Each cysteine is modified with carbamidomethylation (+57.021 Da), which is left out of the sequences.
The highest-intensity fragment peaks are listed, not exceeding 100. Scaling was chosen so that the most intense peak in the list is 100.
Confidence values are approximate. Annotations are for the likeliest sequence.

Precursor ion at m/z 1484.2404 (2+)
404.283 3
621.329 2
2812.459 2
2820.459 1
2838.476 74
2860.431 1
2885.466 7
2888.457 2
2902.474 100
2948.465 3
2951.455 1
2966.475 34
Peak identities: 621.33 is y5
Shortlist:
* SYWLASAAPLPM(+15.99)M(+15.99)PLSEEAIRPYVSR - 0.60

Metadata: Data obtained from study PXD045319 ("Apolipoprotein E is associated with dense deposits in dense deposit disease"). Species: Homo sapiens. Recorded for this sample: material: laser-microdissected glomeruli (FFPE kidney biopsy). Proteolysis: trypsin.